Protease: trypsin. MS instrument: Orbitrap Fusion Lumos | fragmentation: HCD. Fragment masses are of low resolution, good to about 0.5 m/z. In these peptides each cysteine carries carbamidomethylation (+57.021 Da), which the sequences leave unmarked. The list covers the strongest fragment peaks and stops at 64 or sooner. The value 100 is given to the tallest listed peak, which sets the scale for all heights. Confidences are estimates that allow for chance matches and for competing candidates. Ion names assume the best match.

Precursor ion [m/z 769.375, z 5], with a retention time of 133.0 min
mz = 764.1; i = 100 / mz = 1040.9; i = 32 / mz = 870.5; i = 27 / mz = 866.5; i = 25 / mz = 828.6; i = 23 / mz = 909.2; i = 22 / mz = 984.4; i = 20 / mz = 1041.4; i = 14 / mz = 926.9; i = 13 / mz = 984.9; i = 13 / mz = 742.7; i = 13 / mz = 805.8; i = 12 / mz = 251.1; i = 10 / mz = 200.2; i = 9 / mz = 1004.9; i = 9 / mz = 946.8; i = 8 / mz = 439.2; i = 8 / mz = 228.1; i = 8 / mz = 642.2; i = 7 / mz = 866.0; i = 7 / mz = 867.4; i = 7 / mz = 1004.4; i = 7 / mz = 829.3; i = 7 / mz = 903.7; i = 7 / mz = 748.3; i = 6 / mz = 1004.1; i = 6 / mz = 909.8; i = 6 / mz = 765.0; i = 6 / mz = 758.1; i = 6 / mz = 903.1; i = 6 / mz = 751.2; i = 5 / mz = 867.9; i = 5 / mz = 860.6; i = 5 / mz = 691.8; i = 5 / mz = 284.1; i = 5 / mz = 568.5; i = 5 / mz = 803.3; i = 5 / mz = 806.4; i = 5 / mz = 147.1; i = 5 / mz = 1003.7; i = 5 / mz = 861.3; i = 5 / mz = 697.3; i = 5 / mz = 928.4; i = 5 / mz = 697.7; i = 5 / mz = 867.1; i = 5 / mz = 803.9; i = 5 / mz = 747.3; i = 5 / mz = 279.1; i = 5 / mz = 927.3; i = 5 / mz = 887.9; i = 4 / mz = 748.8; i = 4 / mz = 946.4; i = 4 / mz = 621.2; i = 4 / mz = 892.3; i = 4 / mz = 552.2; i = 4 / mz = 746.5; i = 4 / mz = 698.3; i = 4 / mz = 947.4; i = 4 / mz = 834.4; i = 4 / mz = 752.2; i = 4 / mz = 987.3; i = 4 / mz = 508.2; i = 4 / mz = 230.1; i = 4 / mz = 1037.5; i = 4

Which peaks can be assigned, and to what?
147.1: y1, 284.1: y2, 200.2: y3++, 1037.5: y17++, 828.6: y21+++, 909.2: y23+++, 946.8: y24+++, 984.9: y25+++, 279.1: b2, 508.2: b4, 621.2: b5, 834.4: b7, 251.1: a2

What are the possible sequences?
DYTQINVGNLELSANHNILQIVDVCM[+15.9949]ESEKDHK (very strong, 99%)